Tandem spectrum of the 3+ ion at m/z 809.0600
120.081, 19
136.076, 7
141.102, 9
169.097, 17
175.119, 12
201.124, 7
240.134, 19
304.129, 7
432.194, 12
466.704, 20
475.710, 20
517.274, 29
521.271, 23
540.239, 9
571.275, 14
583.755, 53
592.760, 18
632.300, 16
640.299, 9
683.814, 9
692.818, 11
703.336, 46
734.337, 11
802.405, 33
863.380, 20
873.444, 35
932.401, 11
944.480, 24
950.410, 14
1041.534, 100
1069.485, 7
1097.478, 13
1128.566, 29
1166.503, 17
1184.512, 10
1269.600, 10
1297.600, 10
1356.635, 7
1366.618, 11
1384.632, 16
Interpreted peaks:
ion	m/z
y1 +R	175.12
y4 +NVE	517.27
y5 +D	632.30
y6 +A	703.34
y7 +V	802.41
y8 +A	873.44
y9 +A	944.48
y10 +P	1041.53
y10^2+	521.27
y11 +S	1128.57
b4	571.28
b5 +Y	734.34
b6 +E	863.38
b6^2+	432.19
b7 +S	950.41
b7^2+	475.71
b8 +F	1097.48
b9 +S	1184.51
b9^2+	592.76
b10 +L	1297.60
b11 +S	1384.63
b11^2+	692.82
b7-H2O	932.40
b7-H2O^2+	466.70
b8-H2O^2+	540.24
b9-H2O	1166.50
b9-H2O^2+	583.76
b10-H2O^2+	640.30
b11-H2O	1366.62
b11-H2O^2+	683.81
a8	1069.49
a10	1269.60
a11	1356.64
int(PA-CO)	141.10
int(PA)	169.10
int(SL)	201.12
int(PAA)	240.13
imm. F	120.08
imm. Y	136.08
Potential peptides: {"RHNYYESFSLSPAAVADNVER": "very strong"}
Elemental formula: C106H157N31O35
Theoretical neutral mass: 2424.1458 Da
Protein: Bifunctional arginine demethylase and lysyl-hydroxylase JMJD6 (JMJD6, Q6NYC1)
Location: 28-48
Protein's organism: Homo sapiens
Measured neutral mass: 2424.158 Da
Residues whose order the peaks leave open: R1-Y4, N18-E20

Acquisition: This sample is of Homo sapiens origin. MS2 fragmentation method: HCD.